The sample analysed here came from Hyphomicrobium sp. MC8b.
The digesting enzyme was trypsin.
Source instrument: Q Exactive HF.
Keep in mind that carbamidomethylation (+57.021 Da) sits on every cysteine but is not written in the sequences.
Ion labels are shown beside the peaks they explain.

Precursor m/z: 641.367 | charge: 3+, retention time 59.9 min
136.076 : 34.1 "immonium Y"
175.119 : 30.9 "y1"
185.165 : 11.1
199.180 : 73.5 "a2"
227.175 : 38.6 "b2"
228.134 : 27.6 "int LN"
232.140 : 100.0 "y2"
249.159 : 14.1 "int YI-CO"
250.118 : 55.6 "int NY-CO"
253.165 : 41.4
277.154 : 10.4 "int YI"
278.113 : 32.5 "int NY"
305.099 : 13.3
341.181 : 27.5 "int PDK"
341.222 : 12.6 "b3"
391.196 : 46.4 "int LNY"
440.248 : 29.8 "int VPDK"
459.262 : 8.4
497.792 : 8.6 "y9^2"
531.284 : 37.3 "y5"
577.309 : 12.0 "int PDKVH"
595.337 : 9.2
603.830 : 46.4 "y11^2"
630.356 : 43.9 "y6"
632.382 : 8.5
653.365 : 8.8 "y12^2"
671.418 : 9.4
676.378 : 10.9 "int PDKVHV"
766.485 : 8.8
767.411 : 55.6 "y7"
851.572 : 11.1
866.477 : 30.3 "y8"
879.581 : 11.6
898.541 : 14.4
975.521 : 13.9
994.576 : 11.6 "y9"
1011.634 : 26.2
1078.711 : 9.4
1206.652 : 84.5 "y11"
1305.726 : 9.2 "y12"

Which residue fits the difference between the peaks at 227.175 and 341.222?
Observed 114.047, residue mass 114.043, matched to asparagine (N).

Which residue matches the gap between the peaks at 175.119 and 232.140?
Taking the difference yields 57.021, in agreement with glycine (G), residue mass 57.021.

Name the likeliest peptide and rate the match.
LLNYIVPDKVHVLADGR
Est. probability: 0.99